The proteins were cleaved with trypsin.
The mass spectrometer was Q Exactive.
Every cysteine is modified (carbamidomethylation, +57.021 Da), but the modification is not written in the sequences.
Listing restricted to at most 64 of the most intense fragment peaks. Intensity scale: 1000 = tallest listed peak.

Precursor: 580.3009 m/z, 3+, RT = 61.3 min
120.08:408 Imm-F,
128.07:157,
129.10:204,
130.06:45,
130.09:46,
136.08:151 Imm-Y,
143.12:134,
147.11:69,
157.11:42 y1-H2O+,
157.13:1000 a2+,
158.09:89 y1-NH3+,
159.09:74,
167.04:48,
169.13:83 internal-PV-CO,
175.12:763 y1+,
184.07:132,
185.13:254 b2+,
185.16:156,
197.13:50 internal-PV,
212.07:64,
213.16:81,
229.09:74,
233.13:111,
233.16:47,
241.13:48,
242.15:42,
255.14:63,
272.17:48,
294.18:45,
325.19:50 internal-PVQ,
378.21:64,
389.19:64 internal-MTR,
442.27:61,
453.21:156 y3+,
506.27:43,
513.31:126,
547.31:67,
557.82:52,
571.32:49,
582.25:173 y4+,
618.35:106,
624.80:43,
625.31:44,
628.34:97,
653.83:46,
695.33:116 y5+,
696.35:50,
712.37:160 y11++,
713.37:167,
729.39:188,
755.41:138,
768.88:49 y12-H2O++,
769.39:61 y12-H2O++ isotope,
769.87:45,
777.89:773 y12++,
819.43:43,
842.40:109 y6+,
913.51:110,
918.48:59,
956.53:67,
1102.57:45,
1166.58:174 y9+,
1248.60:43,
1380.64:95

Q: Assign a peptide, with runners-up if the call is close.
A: AIMTRPVQFIEYDR (firm)
Looks chimeric with: NNPYSGWYHAATTVR (3+), giving 229.09: b2+ | 547.31: y5+ | 618.35: y6+ | 755.41: y7+ | 918.48: y8+ | 1248.60: y11+